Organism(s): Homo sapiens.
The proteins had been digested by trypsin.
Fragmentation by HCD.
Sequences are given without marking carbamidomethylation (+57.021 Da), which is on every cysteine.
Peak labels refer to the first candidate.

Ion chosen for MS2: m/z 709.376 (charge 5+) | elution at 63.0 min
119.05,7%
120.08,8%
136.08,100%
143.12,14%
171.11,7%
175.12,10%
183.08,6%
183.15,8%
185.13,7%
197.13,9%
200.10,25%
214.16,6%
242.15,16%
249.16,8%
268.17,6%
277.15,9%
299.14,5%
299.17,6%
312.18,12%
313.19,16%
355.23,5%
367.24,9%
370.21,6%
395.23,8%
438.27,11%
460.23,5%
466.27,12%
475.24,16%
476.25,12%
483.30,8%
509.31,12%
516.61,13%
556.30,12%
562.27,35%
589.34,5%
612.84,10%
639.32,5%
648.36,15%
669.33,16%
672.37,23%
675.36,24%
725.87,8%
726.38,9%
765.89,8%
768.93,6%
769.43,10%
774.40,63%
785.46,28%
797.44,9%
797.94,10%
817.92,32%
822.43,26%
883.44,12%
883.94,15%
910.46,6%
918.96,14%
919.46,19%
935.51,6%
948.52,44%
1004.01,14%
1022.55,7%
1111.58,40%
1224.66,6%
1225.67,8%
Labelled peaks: y1 +R 175.12; y2 +H 312.18; y3 +Y 475.24; y4 +S 562.27; y5 +L 675.36; y6 +F 822.43; y7 +L 935.51; y8 +S 1022.55; y11^2 +SNN 669.33; y12^2 +L 725.87; y13^2 +P 774.40; y13^3 516.61; y14^2 +S 817.92; y15^2 +M 883.44; y16^2 +A 918.96; y18^2 +GI 1004.01; b3 +APV 268.17; b5 +LQ 509.31; b6 +Y 672.37; b7 +L 785.46; b8 +Y 948.52; b9 +Y 1111.58; b10 +L 1224.66; y13-17^2 765.89; y16-17^2 910.46; int. IG-28 143.12; int. IG 171.11; int. LA 185.13; int. PV 197.13; int. AQ 200.10; int. LQ-28 214.16; int. LQ 242.15; int. YL-28 249.16; int. YL 277.15; int. QIG 299.17; int. LAQ 313.19; int. IGIA 355.23; int. AQIG 370.21; int. PVLQ 438.27; int. YLAQ 476.25; immonium F 120.08; immonium Y 136.08; y12^2 iso1 726.38; y15^2 iso1 883.94; y16^2 iso1 919.46; b10 iso1 1225.67
Top candidate: APVLQYLYYLAQIGIAMSPLSNNSLFLSYHR (0.98)
Formula: C166H252N40O44S | Matched intensity: 84% | Protein match: AMP deaminase 2 (AMPD2, Q01433) | Precursor neutral mass: 3541.844 Da